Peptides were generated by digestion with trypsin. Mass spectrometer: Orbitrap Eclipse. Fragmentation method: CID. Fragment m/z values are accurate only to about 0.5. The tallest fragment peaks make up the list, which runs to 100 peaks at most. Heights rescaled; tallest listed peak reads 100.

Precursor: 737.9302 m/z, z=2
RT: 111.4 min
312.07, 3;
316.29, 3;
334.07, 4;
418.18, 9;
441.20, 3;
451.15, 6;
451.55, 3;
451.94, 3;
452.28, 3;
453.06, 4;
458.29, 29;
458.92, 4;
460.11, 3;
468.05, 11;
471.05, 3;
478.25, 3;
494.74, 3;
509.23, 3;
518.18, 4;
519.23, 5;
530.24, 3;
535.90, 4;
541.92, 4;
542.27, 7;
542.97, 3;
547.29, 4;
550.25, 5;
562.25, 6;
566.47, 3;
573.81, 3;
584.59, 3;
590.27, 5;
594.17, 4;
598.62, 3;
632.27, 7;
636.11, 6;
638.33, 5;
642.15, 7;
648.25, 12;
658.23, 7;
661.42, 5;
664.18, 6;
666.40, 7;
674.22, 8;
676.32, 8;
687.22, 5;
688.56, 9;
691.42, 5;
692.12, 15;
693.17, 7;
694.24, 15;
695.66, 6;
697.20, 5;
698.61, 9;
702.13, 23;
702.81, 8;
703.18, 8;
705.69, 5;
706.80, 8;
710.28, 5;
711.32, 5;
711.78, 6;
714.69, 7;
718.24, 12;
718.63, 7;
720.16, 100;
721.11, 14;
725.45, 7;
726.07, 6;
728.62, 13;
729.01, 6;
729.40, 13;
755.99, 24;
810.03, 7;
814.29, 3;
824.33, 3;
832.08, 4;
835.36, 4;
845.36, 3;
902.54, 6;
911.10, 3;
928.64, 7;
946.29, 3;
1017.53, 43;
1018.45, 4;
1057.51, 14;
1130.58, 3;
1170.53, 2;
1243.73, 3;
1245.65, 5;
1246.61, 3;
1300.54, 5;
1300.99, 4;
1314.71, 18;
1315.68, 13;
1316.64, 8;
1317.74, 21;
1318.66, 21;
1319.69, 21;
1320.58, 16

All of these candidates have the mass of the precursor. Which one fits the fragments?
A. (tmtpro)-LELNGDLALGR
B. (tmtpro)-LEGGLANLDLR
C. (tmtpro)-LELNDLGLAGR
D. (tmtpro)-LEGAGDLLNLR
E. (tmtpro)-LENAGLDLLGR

E, (tmtpro)-LENAGLDLLGR.

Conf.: very high, 99%
Identified fragments: y_4 at 458.29, y_10 at 1057.51, b_1 at 418.18, b_2 at 547.29, b_3 at 661.42, b_6 at 902.54, b_7 at 1017.53, b_8 at 1130.58, b_9 at 1243.73, y_7-H2O at 725.45, a_2 at 519.23, b_7 M+1 at 1018.45